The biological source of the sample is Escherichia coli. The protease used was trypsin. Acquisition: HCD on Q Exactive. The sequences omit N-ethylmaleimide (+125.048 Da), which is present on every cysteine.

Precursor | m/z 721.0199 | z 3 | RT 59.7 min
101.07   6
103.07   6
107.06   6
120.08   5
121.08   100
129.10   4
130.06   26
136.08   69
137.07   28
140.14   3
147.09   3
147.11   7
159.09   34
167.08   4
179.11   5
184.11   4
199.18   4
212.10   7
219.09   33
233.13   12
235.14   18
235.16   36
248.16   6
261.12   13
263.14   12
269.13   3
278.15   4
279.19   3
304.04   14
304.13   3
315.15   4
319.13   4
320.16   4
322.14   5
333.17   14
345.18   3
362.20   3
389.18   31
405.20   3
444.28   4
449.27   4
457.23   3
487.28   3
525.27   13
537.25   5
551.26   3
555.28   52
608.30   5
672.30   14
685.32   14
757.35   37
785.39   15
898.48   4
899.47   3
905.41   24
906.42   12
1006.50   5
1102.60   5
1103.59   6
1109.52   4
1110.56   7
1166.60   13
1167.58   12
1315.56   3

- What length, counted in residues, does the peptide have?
  Residue count: 18.

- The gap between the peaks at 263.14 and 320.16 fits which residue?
  The interval measures 57.02 and matches glycine (G), residue mass 57.02.

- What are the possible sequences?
  1. VYGTPYQWGPNLLM(ox)YNTK, 0.99

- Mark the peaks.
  {"147.11": "y1+", "248.16": "y2+", "362.20": "y3+", "525.27": "y4+", "672.30": "y5+", "785.39": "y6+", "898.48": "y7+", "555.28": "y9++", "1166.60": "y10+", "263.14": "b2+", "320.16": "b3+", "129.10": "y1-H2O+", "345.18": "y3-NH3+", "608.30": "y5-CH4SO+", "235.14": "a2+", "269.13": "internal GPN", "304.13": "internal YGT-H2O", "322.14": "internal YGT", "389.18": "internal PYQ", "101.07": "imm. Q", "136.08": "imm. Y", "159.09": "imm. W"}

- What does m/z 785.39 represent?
  m/z 785.39 is labelled y6+, which refers to the last 6 residues (LMYNTK), charge 1+.